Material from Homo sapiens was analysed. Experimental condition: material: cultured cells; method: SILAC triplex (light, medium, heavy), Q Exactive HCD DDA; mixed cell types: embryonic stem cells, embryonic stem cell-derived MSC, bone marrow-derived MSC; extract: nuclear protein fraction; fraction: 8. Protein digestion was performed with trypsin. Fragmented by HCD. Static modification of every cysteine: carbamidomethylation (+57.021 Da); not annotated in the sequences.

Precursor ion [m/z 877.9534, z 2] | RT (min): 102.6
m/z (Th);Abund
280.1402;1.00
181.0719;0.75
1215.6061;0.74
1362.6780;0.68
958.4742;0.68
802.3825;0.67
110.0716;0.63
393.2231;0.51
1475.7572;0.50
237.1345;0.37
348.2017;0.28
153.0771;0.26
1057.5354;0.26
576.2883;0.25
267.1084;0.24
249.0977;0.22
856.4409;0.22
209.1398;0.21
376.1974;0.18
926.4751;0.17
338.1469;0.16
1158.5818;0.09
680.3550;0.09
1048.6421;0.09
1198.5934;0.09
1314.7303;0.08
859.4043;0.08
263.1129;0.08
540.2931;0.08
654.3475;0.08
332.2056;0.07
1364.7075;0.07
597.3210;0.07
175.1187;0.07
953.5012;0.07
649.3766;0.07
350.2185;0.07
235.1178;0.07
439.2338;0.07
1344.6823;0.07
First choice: [Carbamyl]-HVLFGTVGVPEHTYR 0.99
Theoretical neutral mass: 1753.8900 Da
Mass error: +1.3 ppm
From protein: Thy-1 membrane glycoprotein (THY1, P04216)
Location: 61-75
Identified fragments:
  110.0716 immonium H
  153.0771 a1
  175.1187 y1
  181.0719 b1
  249.0977 internal EH-H2O
  267.1084 internal EH
  280.1402 b2
  393.2231 b3
  439.2338 y3
  540.2931 b4
  576.2883 y4
  597.3210 b5
  680.3550 b6-H2O
  802.3825 y6
  958.4742 y8
  1057.5354 y9
  1158.5818 y10
  1198.5934 y11-NH3
  1215.6061 y11
  1344.6823 y12-H2O
  1362.6780 y12
  1475.7572 y13